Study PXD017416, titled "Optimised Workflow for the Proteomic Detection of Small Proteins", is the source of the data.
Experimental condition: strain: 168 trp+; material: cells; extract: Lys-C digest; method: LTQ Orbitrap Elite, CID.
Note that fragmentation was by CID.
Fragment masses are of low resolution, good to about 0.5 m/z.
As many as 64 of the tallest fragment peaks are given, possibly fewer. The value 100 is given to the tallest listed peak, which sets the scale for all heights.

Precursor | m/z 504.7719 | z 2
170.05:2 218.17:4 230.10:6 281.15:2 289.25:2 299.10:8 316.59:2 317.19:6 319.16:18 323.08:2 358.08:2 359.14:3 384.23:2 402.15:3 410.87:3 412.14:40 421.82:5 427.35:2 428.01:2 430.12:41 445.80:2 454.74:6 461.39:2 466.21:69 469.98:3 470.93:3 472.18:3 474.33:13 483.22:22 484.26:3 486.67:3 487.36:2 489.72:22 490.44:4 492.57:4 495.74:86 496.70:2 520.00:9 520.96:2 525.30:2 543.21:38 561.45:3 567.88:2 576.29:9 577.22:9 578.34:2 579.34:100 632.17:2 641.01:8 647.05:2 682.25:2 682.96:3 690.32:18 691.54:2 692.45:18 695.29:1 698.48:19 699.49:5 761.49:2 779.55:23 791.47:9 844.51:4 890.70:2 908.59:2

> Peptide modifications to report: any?
Yes, it carries carbamylation on the N-terminus.

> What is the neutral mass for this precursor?
By the relation M = (m/z − 1.00728) × 2, M is 1007.529 Da.

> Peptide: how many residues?
9 residues long.

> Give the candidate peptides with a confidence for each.
(carb)-GESLIFTAK
Match confidence: high, 90%
Next best: none in contention

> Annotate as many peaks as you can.
y2	218.17
y3	319.16
y4	466.21
y5	579.34
y6	692.45
y7	779.55
y8^2	454.74
b2	230.10
b3	317.19
b4	430.12
b5	543.21
b6	690.32
b7	791.47
y7-H2O	761.49
b3-H2O	299.10
b4-H2O	412.14
b5-H2O	525.30
b8-H2O	844.51
a3	289.25
a4	402.15
parent-H2O^2	495.74

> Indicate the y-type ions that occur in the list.
y2, y3, y4, y5, y6, y7 and y8.

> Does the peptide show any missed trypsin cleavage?
No site was missed.

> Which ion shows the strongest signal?
mz=579.34; ion=y5; description=the last 5 residues (IFTAK), charge 1+

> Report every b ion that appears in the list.
b2, b3, b4, b5, b6 and b7.